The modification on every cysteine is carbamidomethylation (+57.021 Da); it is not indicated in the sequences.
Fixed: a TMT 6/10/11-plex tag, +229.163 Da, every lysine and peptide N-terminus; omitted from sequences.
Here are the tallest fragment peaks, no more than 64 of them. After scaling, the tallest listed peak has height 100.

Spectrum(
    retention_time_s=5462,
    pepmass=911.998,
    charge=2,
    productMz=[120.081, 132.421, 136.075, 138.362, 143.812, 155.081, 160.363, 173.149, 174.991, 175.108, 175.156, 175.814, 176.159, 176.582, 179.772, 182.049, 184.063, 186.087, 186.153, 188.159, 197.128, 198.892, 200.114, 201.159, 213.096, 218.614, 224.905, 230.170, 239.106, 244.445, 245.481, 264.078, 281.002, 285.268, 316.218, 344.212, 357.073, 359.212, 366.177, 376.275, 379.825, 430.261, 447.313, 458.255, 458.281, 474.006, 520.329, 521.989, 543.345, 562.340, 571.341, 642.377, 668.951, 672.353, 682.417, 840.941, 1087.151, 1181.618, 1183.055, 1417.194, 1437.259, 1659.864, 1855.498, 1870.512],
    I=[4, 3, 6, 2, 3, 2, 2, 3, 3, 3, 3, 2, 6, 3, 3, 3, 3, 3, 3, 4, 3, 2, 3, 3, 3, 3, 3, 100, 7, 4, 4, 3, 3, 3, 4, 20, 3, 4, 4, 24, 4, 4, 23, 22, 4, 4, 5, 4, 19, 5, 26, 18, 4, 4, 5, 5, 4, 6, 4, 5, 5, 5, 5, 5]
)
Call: NGGIAPGGFNFDAK - 0.99
Mods: only the fixed ones
Calculated mass: 1821.9779 Da
Cleavages seen: 7 of 13
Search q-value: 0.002
Precursor neutral mass: 1821.981 Da
Order taken from the database: P6-F11
What each peak is: 376.275 y1; 447.313 y2; 562.340 y3; 1181.618 y9; 344.212 b1; 458.255 b3; 571.341 b4; 642.377 b5; 316.218 a1; 430.261 a3; 543.345 a4; 120.081 imm(F); 230.170 tag ion

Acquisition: Enzyme: trypsin. Instrument: Q Exactive (fragmentation by HCD).